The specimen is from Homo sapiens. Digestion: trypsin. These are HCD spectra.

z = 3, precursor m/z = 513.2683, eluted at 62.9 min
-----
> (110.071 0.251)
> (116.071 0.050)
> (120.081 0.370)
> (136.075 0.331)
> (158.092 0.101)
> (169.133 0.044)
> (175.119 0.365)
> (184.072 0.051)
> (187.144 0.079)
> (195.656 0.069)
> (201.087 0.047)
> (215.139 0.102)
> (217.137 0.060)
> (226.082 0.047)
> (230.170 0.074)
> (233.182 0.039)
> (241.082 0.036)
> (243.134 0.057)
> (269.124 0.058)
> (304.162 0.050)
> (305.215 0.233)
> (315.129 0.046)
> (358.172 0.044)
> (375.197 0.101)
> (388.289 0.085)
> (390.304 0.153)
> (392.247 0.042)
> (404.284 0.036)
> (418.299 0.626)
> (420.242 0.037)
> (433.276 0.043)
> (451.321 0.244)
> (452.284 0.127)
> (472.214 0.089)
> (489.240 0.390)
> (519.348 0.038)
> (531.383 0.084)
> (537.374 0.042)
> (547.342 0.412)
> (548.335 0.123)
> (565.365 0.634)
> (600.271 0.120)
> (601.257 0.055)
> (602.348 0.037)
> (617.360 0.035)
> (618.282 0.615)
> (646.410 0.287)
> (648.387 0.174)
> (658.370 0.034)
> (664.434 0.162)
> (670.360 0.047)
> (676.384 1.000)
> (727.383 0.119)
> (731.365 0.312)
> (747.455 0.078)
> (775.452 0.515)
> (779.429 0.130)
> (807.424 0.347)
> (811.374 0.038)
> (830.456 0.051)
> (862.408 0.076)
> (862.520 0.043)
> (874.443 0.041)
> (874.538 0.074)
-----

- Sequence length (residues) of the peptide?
  A total of 10 residues.

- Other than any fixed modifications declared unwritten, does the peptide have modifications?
  Yes, the peptide carries a TMTpro tag on the N-terminus.

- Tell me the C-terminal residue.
  Residue: arginine (R).

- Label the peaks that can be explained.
  y1 +R = 175.119, y2 +E = 304.162, y3 +A = 375.197, y4 +N = 489.240, y5 +E = 618.282, y6 +L = 731.365, y7 +M = 862.408, b1 +(+304.21)-I = 418.299, b2 +E = 547.342, b3 +E = 676.384, b4 +M = 807.424, y1-NH3 = 158.092, y3-NH3 = 358.172, y4-NH3 = 472.214, y5-H2O = 600.271, y5-NH3 = 601.257, b3-H2O = 658.370, a1 = 390.304, a2 = 519.348, a3 = 648.387, a4 = 779.429, int. AE = 201.087, int. LE-CO = 215.139, int. LE = 243.134, int. ENA = 315.129, cleaved tag = 305.215

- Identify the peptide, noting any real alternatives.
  {"(+304.21)-IEEMLENAER": "99%"}

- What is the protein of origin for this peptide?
  Double-strand break repair protein MRE11 (MRE11, P49959), residues 340 to 349.

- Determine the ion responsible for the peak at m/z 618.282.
  m/z 618.282 is due to y5, that is, the last 5 residues (ENAER), charge 1+.

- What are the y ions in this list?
  y1, y2, y3, y4, y5, y6 and y7.